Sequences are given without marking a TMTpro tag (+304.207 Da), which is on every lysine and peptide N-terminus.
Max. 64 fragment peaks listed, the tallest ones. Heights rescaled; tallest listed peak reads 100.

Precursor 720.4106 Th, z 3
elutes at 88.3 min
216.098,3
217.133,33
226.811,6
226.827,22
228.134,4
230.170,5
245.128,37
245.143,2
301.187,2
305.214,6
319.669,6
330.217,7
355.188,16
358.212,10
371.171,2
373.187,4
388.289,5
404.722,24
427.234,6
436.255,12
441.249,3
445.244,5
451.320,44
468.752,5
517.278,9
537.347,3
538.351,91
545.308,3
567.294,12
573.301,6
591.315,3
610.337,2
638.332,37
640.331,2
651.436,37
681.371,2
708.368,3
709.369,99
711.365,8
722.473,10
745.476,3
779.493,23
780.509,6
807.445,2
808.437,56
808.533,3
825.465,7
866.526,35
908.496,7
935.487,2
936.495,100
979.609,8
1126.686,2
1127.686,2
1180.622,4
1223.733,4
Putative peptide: MMAAVQPFISGAISK, probability 99%
PTMs: only the fixed ones; Chemical formula: C85[13C]14H165N19[15N]4O25S2; Theoretical neutral mass: 2158.2139 Da; Bonds covered: 14 of 14; From protein: Vitamin B12-dependent ribonucleotide reductase (nrdJ, Q6MNP6); Location: 662-676; Organism: Bdellovibrio bacteriovorus; Measured neutral mass: 2158.210 Da; Order taken from the database: none
Matched peaks: 451.320 [y1+], 538.351 [y2+], 651.436 [y3+], 722.473 [y4+], 779.493 [y5+], 866.526 [y6+], 979.609 [y7+], 1126.686 [y8+], 1223.733 [y9+], 436.255 [b1+], 567.294 [b2+], 638.332 [b3+], 709.369 [b4+], 808.437 [b5+], 936.495 [b6+], 1180.622 [b8+], 610.337 [a3+], 681.371 [a4+], 908.496 [a6+], 216.098 [int SGA], 217.133 [int PF-CO], 228.134 [int VQ], 245.128 [int PF], 358.212 [int PFI], 373.187 [int QPF], 445.244 [int PFIS], 573.301 [int PFISGA], 305.214 [whole tag], 1127.686 [y8+ M+1]

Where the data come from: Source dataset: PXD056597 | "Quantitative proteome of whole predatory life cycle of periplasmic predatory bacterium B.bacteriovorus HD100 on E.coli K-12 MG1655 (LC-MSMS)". This sample is of Bdellovibrio bacteriovorus HD100 origin. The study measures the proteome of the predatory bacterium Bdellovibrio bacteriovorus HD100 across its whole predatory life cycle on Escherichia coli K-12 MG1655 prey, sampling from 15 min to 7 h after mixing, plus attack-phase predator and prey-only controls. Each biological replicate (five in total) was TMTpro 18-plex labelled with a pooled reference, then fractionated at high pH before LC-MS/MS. The proteins underwent trypsin digestion. Acquisition was done on Orbitrap Fusion Lumos.